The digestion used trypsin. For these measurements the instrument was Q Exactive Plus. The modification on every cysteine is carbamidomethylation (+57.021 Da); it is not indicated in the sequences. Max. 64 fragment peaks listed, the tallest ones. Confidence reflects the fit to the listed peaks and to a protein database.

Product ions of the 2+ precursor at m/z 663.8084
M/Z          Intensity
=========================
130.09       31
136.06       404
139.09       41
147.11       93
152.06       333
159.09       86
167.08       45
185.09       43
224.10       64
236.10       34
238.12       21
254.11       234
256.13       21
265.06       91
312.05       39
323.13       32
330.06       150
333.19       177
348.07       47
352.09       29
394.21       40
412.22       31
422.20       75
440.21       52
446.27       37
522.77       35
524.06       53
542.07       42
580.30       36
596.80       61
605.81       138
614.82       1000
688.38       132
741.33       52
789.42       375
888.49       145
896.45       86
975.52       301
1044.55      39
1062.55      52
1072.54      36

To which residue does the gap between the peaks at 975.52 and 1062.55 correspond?
A gap of 87.03 fits serine (S), residue mass 87.03.

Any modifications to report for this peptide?
Yep: phosphorylation on S1.

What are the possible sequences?
S[Phospho]PSSVTGNALWK
Reliability: high

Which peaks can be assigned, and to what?
  147.11 y1
  333.19 y2
  446.27 y3
  688.38 y6
  789.42 y7
  888.49 y8
  975.52 y9
  1062.55 y10
  580.30 y11++
  265.06 b2
  352.09 b3
  130.09 y1-NH3
  1044.55 y10-H2O
  522.77 y10-H2O++
  167.08 b2-H3PO4
  254.11 b3-H3PO4
  440.21 b5-H3PO4
  896.45 b10-H3PO4
  614.82 parent-H3PO4++
  185.09 int(PS)
  159.09 immonium W

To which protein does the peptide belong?
Telomeric repeat-binding factor 2-interacting protein 1 (TERF2IP, Q9NYB0), residues 154 to 165.

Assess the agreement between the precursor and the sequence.
The calculated m/z equals 663.8081; accordingly, the error equals +0.4 ppm.